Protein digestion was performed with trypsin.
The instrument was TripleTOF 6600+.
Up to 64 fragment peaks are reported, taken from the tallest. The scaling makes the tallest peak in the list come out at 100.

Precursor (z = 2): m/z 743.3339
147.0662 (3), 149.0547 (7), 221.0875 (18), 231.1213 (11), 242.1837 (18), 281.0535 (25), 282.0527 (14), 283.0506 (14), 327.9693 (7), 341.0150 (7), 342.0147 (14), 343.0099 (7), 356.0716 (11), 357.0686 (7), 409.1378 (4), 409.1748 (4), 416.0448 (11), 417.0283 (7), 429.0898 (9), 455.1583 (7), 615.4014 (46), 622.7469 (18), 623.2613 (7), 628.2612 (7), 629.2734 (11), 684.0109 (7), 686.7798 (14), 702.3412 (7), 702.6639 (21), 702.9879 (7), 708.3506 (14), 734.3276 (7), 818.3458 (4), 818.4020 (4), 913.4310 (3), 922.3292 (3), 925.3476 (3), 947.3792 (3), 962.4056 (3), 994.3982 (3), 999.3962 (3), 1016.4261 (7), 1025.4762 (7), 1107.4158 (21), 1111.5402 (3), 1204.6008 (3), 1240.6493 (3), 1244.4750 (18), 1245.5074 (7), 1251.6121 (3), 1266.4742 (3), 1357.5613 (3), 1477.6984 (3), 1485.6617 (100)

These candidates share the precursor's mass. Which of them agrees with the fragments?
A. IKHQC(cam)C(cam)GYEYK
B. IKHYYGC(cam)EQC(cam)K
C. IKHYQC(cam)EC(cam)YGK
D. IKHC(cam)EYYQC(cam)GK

Best fit: D

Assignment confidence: almost certain, 99%
Ions assigned: 818.3458 y6 | 947.3792 y7 | 1107.4158 y8 | 1244.4750 y9 | 622.7469 y9^2 | 686.7798 y10^2 | 242.1837 b2 | 734.3276 precursor-H2O^2